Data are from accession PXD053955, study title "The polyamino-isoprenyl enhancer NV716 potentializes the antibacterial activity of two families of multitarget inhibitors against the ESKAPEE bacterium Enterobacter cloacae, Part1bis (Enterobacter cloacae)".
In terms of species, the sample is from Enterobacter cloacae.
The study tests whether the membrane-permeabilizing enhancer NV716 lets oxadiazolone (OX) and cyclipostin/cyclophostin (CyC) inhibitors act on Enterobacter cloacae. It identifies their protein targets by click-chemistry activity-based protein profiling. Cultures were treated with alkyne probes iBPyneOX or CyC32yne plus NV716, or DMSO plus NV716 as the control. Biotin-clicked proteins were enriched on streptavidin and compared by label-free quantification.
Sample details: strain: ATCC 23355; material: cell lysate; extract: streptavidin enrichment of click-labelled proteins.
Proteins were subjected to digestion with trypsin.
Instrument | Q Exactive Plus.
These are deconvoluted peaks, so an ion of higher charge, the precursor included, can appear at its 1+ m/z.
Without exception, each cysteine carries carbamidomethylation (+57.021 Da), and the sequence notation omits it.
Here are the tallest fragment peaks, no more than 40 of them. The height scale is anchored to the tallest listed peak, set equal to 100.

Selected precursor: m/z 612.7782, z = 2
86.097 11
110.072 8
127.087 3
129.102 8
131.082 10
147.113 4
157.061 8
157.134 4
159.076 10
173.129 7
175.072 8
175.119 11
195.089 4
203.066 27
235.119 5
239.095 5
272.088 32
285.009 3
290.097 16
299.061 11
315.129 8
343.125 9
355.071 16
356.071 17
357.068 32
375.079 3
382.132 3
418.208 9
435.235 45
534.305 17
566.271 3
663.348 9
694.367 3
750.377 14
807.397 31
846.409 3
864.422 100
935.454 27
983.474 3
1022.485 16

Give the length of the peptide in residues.
Peptide length = 12 residues.

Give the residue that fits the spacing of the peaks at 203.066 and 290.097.
Between the peaks lies a gap of 87.031, matching serine (S), for which the residue mass is 87.032.

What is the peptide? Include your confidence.
SDSAGGSEVPYR [almost certain, 99%]

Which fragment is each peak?
m/z 175.119: y1
m/z 435.235: y3
m/z 534.305: y4
m/z 663.348: y5
m/z 750.377: y6
m/z 807.397: y7
m/z 864.422: y8
m/z 935.454: y9
m/z 1022.485: y10
m/z 203.066: b2
m/z 290.097: b3
m/z 418.208: y3-NH3
m/z 846.409: y8-H2O
m/z 272.088: b3-H2O
m/z 343.125: b4-H2O
m/z 175.072: a2
m/z 131.082: internal SA-CO
m/z 159.076: internal SA

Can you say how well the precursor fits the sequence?
The calculated m/z is 612.7782, so the error is 0.0 ppm.

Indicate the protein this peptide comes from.
DNA-binding protein (HWQ14_15945, A0A7H8UGW8), residues 122 to 133.

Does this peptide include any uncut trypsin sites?
There are none.

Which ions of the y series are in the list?
y1, y3, y4, y5, y6, y7, y8, y9 and y10.